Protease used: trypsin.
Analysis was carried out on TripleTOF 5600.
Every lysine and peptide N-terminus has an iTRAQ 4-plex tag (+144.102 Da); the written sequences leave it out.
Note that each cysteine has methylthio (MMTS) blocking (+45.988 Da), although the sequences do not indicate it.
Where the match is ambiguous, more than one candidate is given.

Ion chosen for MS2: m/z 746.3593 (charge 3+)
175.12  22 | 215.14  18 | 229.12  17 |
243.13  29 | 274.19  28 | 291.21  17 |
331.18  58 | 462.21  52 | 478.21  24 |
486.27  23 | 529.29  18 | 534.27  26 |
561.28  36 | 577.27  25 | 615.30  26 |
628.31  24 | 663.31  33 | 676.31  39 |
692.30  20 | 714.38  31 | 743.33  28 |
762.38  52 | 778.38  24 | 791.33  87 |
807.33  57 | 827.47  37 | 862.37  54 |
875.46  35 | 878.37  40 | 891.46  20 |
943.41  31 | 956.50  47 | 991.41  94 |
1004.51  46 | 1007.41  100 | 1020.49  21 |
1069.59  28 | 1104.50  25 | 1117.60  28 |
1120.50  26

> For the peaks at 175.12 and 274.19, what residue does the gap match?
A difference of 99.07 is observed; it matches valine (V), residue mass 99.07.

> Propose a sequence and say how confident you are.
#1 ADM(+15.99)VDDAELLELVEMEVR (secure, 99%)

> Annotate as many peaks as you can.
[(1007.41, "b8"), (331.18, "b2"), (807.33, "b6"), (762.38, "y6"), (1004.51, "y8"), (878.37, "b7"), (875.46, "y7"), (663.31, "y5"), (943.41, "b8-CH4SO"), (243.13, "int EL"), (743.33, "b6-CH4SO"), (274.19, "y2"), (1117.60, "y9"), (534.27, "y4"), (1120.50, "b9"), (577.27, "b4"), (478.21, "b3"), (175.12, "y1"), (692.30, "b5"), (215.14, "int EL-CO"), (229.12, "int VE")]

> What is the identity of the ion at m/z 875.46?
Identity of m/z 875.46: y7 - the last 7 residues (LVEMEVR), charge 1+.

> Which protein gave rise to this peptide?
Elongation factor Tu (tuf, A0A179BLI9), residues 138 to 155.